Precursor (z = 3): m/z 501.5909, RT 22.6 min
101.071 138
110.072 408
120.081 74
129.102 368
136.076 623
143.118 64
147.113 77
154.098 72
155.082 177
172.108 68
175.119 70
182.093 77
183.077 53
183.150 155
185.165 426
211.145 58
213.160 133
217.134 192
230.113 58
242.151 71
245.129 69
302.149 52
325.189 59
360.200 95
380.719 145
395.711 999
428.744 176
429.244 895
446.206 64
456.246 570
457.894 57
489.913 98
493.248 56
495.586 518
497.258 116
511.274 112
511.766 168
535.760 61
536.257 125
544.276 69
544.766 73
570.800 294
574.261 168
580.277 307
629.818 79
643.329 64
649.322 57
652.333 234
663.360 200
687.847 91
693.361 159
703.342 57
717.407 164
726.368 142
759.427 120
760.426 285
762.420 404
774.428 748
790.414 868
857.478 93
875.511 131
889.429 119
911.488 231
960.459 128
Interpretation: QAYTQHGGARPFGL (very strong, 99%)
Elemental formula: C67H99N21O19
Precursor error: +5.5 ppm
Bonds covered: 7 of 13
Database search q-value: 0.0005
Protein match: Proteasome subunit alpha (psmA, Q6M0L9)
Position in protein: 123-136
Protein's organism: Methanococcus maripaludis
Observed mass: 1501.751 Da
Termini: one end was not made by the enzyme
Order not fixed by the main ion series: T4-Q5, G8-R10, P11-L14
Peaks accounted for:
- a1, 101.071
- imm. H, 110.072
- imm. F, 120.081
- imm. Y, 136.076
- a2, 172.108
- b2-H2O, 182.093
- b2-NH3, 183.077
- internal PFG, 302.149
- b4-H2O, 446.206
- y9^2, 456.246
- p-H2O^3, 495.586
- y10-NH3^2, 511.766
- b10^2, 535.760
- y11^2, 570.800
- b5-H2O, 574.261
- y12-H2O^2, 643.329
- y12^2, 652.333
- y13^2, 687.847
- y7, 717.407
- y8, 774.428
- y9, 911.488

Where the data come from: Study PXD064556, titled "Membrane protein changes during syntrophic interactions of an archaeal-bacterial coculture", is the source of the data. The study covers Nitratidesulfovibrio vulgaris str. Hildenborough and Methanococcus maripaludis S2. Sample conditions: treatment: monoculture; material: whole cells; medium: CCMA medium, anaerobic, 37 °C; time: stationary phase. enzyme=trypsin. Peptides were fragmented with HCD and the spectra were recorded on Orbitrap Exploris 480.